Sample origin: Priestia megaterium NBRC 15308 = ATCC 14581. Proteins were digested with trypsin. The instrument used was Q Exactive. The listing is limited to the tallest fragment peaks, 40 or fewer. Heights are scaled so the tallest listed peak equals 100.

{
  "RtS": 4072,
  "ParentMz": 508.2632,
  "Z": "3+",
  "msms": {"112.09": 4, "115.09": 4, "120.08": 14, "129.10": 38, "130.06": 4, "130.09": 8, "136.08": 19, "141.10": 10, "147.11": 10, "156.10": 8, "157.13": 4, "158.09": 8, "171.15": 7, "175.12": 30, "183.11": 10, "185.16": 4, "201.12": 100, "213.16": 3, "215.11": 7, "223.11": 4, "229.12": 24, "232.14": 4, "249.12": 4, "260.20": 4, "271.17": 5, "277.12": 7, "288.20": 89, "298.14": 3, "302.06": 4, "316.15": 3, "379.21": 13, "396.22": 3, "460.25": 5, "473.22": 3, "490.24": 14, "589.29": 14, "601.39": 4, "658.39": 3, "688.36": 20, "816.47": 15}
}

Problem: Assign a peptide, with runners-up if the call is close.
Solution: DILDSYKVEGDLR 99%

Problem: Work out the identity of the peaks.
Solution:
m/z 175.12: y1
m/z 288.20: y2
m/z 460.25: y4
m/z 589.29: y5
m/z 688.36: y6
m/z 229.12: b2
m/z 158.09: y1-NH3
m/z 271.17: y2-NH3
m/z 201.12: a2
m/z 298.14: int. LDS-H2O
m/z 316.15: int. LDS
m/z 112.09: immonium R-NH3
m/z 136.08: immonium Y

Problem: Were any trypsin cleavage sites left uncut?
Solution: 1 altogether: after K7.

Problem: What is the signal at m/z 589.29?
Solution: The ion at m/z 589.29 is y5, corresponding to the last 5 residues (EGDLR), charge 1+.

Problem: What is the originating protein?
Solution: Small ribosomal subunit protein uS13 (rpsM, A0A0B6AT42), residues 58 to 70.

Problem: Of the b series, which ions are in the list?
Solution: b2.